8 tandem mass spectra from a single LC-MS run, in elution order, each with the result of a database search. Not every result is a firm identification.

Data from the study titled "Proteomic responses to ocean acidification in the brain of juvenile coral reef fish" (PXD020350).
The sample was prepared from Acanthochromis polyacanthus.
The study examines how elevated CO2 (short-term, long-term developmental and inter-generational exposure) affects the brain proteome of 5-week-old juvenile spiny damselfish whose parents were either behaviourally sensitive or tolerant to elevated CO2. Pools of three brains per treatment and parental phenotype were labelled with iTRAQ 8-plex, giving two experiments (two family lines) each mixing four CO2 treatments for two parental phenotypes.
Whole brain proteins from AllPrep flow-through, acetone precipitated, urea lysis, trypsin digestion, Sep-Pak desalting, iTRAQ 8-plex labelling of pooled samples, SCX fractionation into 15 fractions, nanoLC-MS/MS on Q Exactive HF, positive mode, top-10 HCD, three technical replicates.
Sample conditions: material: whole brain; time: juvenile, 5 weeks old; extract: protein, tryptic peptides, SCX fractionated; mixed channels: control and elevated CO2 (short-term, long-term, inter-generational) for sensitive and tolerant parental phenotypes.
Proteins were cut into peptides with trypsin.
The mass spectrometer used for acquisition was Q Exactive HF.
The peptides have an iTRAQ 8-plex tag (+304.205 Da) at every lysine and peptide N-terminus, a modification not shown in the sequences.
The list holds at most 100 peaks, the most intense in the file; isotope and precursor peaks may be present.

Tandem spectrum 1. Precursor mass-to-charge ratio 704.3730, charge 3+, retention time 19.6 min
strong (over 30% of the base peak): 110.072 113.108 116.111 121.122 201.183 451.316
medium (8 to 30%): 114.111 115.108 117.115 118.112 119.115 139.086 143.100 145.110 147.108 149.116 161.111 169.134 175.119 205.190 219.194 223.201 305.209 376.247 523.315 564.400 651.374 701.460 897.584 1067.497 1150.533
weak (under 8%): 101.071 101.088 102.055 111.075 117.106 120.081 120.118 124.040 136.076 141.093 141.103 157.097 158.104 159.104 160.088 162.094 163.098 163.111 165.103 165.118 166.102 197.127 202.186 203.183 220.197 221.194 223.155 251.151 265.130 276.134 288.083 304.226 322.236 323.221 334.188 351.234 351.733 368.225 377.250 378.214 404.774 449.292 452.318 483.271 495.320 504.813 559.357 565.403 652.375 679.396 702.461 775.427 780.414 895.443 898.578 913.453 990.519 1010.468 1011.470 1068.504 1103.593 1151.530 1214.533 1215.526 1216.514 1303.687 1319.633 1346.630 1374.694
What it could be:
#1 AFQEDN[Deamidated]GM[Oxidation]PVHLK (prob. 0.99)
Peaks accounted for: immonium Q (101.071), immonium E (102.055), immonium H (110.072), immonium H M+1 (111.075), tag reporter (113.108), tag reporter (114.111), tag reporter (115.108), tag reporter (116.111), tag reporter (117.106), tag reporter (117.115), tag reporter (118.112), tag reporter (119.115), tag reporter (120.118), tag reporter (121.122), internal PV-CO (169.134), internal PV (197.127), internal HL-CO (223.155), internal HL (251.151), internal FQ (276.134), internal DN[Deamidated]G (288.083), cleaved tag (305.209), internal PVH (334.188), y3²⁺ (351.234), y3²⁺ M+1 (351.733), b1 (376.247), b1 M+1 (377.250), y5²⁺ (449.292), y1 (451.316), y1 M+1 (452.318), a2 (495.320), b2 (523.315), y2 (564.400), y2 M+1 (565.403), b3 (651.374), b3 M+1 (652.375), y3 (701.460), y3 M+1 (702.461), b4 (780.414), b5 (895.443), y5 (897.584), b6 (1010.468), b6 M+1 (1011.470), b7 (1067.497), b7 M+1 (1068.504), b8-CH4SO (1150.533), b8-CH4SO M+1 (1151.530), b8 (1214.533), b8 M+1 (1215.526)

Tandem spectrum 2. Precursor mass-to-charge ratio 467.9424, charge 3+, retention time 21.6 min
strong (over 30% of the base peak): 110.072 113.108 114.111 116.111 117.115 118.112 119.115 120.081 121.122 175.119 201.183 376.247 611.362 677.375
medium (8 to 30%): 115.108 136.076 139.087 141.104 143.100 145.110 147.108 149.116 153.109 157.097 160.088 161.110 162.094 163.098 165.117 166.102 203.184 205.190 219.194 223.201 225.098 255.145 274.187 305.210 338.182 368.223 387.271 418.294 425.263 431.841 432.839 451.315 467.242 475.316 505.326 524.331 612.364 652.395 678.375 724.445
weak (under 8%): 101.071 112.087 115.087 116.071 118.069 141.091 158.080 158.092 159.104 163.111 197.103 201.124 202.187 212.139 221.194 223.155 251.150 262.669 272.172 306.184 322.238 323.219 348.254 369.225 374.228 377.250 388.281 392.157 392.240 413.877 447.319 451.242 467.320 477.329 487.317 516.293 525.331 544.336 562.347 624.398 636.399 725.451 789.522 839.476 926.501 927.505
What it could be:
#1 AVSDISHLVR at M+1 (prob. 0.99)
Peaks accounted for: immonium H (110.072), immonium R-NH3 (112.087), tag reporter (113.108), tag reporter (114.111), tag reporter (115.108), tag reporter (116.111), tag reporter (117.115), tag reporter (118.112), tag reporter (119.115), tag reporter (121.122), y1-NH3 (158.092), y1 (175.119), y4²⁺ (262.669), y2 (274.187), cleaved tag (305.210), y5²⁺ (306.184), internal ISH (338.182), a1 (348.254), b1 (376.247), b1 M+1 (377.250), y3 (387.271), a2 (447.319), b2 (475.316), y4 (524.331), y4 M+1 (525.331), b3-H2O (544.336), b3 (562.347), y5 (611.362), y5 M+1 (612.364), b4 (677.375), b4 M+1 (678.375), y6 (724.445), y6 M+1 (725.451), y7 (839.476), y8 (926.501), y8 M+1 (927.505)

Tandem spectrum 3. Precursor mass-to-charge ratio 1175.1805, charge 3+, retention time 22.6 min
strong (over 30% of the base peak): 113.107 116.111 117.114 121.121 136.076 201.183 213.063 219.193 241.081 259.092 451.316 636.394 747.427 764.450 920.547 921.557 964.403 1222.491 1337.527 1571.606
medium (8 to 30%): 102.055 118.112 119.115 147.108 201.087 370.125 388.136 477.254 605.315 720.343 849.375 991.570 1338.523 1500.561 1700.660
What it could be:
#1 GDQDEDEEDYAEEEEEEDAAGVQGQK at M+1 (prob. 0.99)
Peaks accounted for: immonium E (102.055), tag reporter (113.107), tag reporter (116.111), tag reporter (117.114), tag reporter (118.112), tag reporter (119.115), tag reporter (121.121), immonium Y (136.076), internal AE (201.087), internal EE-H2O (241.081), internal EE (259.092), y1 (451.316), b2 (477.254), b3 (605.315), y3 (636.394), b4 (720.343), y4-NH3 (747.427), y4 (764.450), b5 (849.375), y6 (920.547), y6 M+1 (921.557), b6 (964.403), y7 (991.570), b8 (1222.491), b9 (1337.527), b9 M+1 (1338.523), b10 (1500.561), b11 (1571.606), b12 (1700.660)

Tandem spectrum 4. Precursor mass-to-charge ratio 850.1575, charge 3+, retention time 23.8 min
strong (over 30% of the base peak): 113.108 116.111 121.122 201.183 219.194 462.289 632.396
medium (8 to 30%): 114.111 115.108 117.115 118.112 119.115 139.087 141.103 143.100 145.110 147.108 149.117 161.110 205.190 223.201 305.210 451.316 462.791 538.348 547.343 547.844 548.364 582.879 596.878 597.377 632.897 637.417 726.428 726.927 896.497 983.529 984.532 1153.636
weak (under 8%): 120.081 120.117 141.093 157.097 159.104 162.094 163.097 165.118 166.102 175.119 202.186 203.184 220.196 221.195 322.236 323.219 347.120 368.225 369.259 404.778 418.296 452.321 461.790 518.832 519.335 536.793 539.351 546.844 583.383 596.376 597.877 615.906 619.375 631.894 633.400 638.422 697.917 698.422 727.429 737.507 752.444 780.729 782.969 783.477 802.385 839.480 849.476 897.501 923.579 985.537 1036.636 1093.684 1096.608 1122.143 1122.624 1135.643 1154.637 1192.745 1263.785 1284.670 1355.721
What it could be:
#1 KADIGVAMGISGSDVSK at M+1 (prob. 0.99)
Peaks accounted for: tag reporter (113.108), tag reporter (114.111), tag reporter (115.108), tag reporter (116.111), tag reporter (117.115), tag reporter (118.112), tag reporter (119.115), tag reporter (120.117), tag reporter (121.122), internal GV (157.097), cleaved tag (305.210), internal SGSD (347.120), b1²⁺ (369.259), b2²⁺ (404.778), y1 (451.316), y1 M+1 (452.321), b3²⁺ (462.289), b3²⁺ M+1 (462.791), b4²⁺ (518.832), b4²⁺ M+1 (519.335), y2 (538.348), y2 M+1 (539.351), b5²⁺ (547.343), b5²⁺ M+1 (547.844), b6²⁺ (596.878), b6²⁺ M+1 (597.377), b6²⁺ M+2 (597.877), b7²⁺ (632.396), b7²⁺ M+1 (632.897), b7²⁺ M+2 (633.400), y3 (637.417), y3 M+1 (638.422), b8²⁺ (697.917), b8²⁺ M+1 (698.422), b9²⁺ (726.428), b9²⁺ M+1 (726.927), b9²⁺ M+2 (727.429), b1 (737.507), y4 (752.444), b10²⁺ (782.969), b10²⁺ M+1 (783.477), y5 (839.480), y6 (896.497), y6 M+1 (897.501), b3 (923.579), y7 (983.529), y7 M+1 (984.532), y7 M+2 (985.537), b5 (1093.684), y8 (1096.608), y9 (1153.636), y9 M+1 (1154.637), b6 (1192.745), b7 (1263.785), y10 (1284.670), y11 (1355.721)

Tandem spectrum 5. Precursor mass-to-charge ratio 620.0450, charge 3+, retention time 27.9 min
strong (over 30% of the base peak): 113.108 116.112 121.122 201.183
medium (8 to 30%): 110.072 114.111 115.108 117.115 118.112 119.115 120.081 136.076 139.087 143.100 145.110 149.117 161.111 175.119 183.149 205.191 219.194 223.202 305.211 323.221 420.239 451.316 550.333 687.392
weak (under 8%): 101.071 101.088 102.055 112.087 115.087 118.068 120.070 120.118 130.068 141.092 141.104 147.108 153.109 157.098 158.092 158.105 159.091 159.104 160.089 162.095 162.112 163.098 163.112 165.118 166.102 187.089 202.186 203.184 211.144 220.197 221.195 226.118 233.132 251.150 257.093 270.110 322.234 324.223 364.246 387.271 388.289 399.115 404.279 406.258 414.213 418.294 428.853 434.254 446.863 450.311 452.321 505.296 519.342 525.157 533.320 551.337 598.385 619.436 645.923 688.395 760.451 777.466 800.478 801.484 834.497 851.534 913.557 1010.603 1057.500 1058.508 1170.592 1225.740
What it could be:
#1 DIVQFVPFRK at M+1 (prob. 0.70)
Peaks accounted for: immonium Q (101.071), immonium R-NH3 (112.087), tag reporter (113.108), tag reporter (114.111), tag reporter (115.108), tag reporter (116.112), tag reporter (117.115), tag reporter (118.112), tag reporter (119.115), tag reporter (120.118), tag reporter (121.122), cleaved tag (305.211), b1 (420.239), y1 (451.316), y1 M+1 (452.321), b2 (533.320), b4 (760.451), y4-NH3 (834.497), y4 (851.534), y7 (1225.740)

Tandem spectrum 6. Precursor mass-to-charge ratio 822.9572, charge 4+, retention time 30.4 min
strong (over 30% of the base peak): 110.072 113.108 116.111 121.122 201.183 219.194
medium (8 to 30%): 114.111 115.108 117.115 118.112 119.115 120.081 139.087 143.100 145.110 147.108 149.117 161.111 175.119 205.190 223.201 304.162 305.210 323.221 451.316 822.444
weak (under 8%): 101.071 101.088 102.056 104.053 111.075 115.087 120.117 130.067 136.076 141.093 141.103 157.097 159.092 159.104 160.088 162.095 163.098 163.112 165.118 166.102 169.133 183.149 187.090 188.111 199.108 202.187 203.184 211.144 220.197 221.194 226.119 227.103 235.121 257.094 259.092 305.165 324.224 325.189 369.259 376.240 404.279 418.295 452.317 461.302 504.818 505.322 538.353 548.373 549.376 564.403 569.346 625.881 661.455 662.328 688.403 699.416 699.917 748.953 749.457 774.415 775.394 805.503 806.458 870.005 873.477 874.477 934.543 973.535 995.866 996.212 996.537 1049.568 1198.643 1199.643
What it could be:
#1 VGKDELFVLEQSHPQVVLTAAN[Deamidated]ER (prob. 0.98)
Peaks accounted for: immonium Q (101.071), immonium E (102.056), immonium H (110.072), immonium H M+1 (111.075), tag reporter (113.108), tag reporter (114.111), tag reporter (115.108), tag reporter (116.111), tag reporter (117.115), tag reporter (118.112), tag reporter (119.115), tag reporter (120.117), tag reporter (121.122), y1 (175.119), y2 (304.162), y2 M+1 (305.165), internal PQV (325.189), b1 (404.279), b2 (461.302), b4²⁺ (504.818), b4²⁺ M+1 (505.322), b5²⁺ (569.346), b6²⁺ (625.881), b7²⁺ (699.416), b7²⁺ M+1 (699.917), b8²⁺ (748.953), b8²⁺ M+1 (749.457), y7 (775.394), b9²⁺ (805.503), b10²⁺ (870.005), y8 (874.477), y9 (973.535), y11 (1198.643), y11 M+1 (1199.643)

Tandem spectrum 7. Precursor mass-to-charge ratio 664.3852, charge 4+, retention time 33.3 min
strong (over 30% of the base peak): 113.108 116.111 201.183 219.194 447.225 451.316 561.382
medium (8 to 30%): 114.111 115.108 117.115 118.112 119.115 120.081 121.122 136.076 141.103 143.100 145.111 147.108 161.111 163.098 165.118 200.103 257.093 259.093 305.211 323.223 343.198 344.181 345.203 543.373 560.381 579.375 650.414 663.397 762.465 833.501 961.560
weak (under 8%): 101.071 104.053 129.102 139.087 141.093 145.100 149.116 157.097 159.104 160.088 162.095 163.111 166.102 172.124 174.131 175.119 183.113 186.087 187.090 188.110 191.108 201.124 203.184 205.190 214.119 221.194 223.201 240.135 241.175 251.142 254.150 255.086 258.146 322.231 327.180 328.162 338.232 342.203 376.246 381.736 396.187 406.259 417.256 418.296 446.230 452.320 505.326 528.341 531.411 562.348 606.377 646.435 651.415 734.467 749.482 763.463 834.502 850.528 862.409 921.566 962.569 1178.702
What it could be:
#1 TVTGVAQVGGAMVTGVATVAQK at M+1 (prob. 0.99)
Peaks accounted for: immonium Q (101.071), immonium M (104.053), tag reporter (113.108), tag reporter (114.111), tag reporter (115.108), tag reporter (116.111), tag reporter (117.115), tag reporter (118.112), tag reporter (119.115), tag reporter (121.122), cleaved tag (305.211), b1 (406.259), y5-NH3²⁺ (417.256), y1 (451.316), y1 M+1 (452.320), b2 (505.326), y2-NH3 (562.348), y2 (579.375), b3 (606.377), y3 (650.414), y3 M+1 (651.415), a5 (734.467), y4 (749.482), b5 (762.465), b5 M+1 (763.463), b6 (833.501), b6 M+1 (834.502), y5 (850.528), y6 (921.566), b7 (961.560), b7 M+1 (962.569), y9 (1178.702)

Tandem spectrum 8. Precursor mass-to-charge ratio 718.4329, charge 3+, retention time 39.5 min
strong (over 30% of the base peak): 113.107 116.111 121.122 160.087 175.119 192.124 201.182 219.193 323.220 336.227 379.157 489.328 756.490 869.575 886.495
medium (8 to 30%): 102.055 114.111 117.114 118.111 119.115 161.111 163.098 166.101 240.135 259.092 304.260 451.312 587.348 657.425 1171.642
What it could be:
#1 LAPAVLLN[Deamidated]GLAEVPITTR (prob. 0.90)
Peaks accounted for: immonium E (102.055), tag reporter (113.107), tag reporter (114.111), tag reporter (116.111), tag reporter (117.114), tag reporter (118.111), tag reporter (119.115), tag reporter (121.122), y1 (175.119), internal APA (240.135), b2 (489.328), y5 (587.348), b4 (657.425), b5 (756.490), b6 (869.575), y8 (886.495), y11 (1171.642)